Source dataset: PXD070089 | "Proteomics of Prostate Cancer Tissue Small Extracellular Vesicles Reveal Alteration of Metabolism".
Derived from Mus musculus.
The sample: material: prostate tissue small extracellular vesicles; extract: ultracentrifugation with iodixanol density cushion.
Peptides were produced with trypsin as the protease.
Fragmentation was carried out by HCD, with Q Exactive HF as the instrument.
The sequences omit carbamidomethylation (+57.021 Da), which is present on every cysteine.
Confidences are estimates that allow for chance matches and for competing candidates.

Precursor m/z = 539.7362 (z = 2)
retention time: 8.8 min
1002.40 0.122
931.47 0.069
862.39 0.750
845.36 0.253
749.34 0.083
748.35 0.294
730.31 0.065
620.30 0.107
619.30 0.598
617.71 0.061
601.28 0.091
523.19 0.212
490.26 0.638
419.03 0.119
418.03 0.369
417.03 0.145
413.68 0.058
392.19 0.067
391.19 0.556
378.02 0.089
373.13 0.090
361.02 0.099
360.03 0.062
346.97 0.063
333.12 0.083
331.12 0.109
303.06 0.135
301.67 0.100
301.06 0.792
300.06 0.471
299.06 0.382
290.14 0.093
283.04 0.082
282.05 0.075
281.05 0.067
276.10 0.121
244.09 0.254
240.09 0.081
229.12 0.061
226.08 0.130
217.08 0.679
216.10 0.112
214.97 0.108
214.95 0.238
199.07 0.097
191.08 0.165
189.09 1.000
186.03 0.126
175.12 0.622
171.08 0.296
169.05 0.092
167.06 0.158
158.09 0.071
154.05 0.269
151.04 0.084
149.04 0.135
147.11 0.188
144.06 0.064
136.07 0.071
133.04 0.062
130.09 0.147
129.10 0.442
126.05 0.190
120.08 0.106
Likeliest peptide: SENEEVTDR, secure
Formula: C41H67N13O21
Calculated monoisotopic mass: 1077.4574 Da
Explained intensity: 46%
Termini: one end was not made by the enzyme
Order not shown by the fragments: S1-E2
Peak assignments: {"175.12": "y1", "290.14": "y2", "391.19": "y3", "490.26": "y4", "619.30": "y5", "748.35": "y6", "862.39": "y7", "217.08": "b2", "158.09": "y1-NH3", "845.36": "y7-NH3", "199.07": "b2-H2O", "189.09": "a2", "216.10": "int(EN-CO)", "226.08": "int(EN-H2O)", "229.12": "int(EV)", "244.09": "int(EN)"}